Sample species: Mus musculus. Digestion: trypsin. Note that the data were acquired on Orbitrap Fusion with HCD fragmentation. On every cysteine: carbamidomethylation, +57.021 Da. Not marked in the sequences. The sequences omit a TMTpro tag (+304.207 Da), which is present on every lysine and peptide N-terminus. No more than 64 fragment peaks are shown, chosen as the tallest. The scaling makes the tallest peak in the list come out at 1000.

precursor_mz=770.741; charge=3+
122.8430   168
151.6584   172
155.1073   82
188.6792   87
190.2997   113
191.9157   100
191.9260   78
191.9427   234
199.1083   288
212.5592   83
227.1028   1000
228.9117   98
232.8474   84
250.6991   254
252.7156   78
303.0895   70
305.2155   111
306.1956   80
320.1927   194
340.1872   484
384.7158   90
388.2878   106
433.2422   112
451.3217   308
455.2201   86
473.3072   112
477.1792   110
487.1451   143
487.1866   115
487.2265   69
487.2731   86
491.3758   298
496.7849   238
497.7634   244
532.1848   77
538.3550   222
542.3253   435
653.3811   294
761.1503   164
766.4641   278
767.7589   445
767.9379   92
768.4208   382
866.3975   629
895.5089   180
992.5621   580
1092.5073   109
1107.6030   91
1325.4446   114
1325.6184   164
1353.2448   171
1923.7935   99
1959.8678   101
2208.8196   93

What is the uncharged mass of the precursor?
That works out to 2309.201 Da: (m/z − 1.00728) × 3.

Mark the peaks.
305.2155 tag ion, 340.1872 PEL internal, 451.3217 y1, 473.3072 b2, 496.7849 y6²⁺, 538.3550 y2, 542.3253 b3-H3PO4, 653.3811 y3, 766.4641 y4, 768.4208 b5-H3PO4, 866.3975 b5, 895.5089 y5, 992.5621 y6, 1092.5073 b7, 1107.6030 b8-H3PO4

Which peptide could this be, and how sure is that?
PAS[+79.9663]PEPELLPELDSK (high)

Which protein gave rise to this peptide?
Kinesin-like protein KIF1A (Kif1a, P33173), residues 1535 to 1549.

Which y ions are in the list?
y1, y2, y3, y4, y5 and y6.